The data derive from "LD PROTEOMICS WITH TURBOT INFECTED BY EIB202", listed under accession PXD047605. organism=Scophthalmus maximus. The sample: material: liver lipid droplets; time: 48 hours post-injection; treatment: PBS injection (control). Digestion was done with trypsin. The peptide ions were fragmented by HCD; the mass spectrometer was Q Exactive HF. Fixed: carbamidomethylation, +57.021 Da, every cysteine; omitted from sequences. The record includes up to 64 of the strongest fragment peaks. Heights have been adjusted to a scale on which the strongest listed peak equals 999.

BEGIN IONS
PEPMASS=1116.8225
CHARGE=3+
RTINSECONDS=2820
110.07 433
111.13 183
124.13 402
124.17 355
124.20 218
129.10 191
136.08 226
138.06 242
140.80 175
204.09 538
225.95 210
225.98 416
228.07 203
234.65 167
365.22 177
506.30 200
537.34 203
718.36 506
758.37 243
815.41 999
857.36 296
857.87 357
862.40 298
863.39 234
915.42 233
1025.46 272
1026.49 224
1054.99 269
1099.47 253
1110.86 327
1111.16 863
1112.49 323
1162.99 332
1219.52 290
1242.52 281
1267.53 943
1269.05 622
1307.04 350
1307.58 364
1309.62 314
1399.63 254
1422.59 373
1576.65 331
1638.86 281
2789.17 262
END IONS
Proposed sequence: [Gln->pyro-Glu]-QPALLGDHPPEYGGGYHGYDESYGSPPYEGR
Posterior probability: 0.90
Lower-ranked matches: none found
PTMs: cyclisation to pyroglutamate on the N-terminus; Monoisotopic mass: 3347.4432 Da; Explained intensity: 44%; Bond coverage: 9 of 30; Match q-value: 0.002; Precursor neutral mass: 3347.446 Da; Residues whose order the peaks leave open: Q1-L5, G6-H8, P9-Y16, Y19-E21, G24-S25, P26-R31
Interpreted peaks:
* 718.36 = y6
* 862.40 = y8 +GS
* 1025.46 = y9 +Y
* 1112.49 = y10 +S
* 1576.65 = y14
* 857.36 = y15 2+ +H
* 1267.53 = y23 2+
* 506.30 = b5
* 815.41 = b8 +GDH
* 915.42 = b18 2+
* 1307.04 = b25-H2O 2+
* 1111.16 = parent-NH3 3+
* 110.07 = immonium H
* 136.08 = immonium Y
* 857.87 = y15 2+ isotope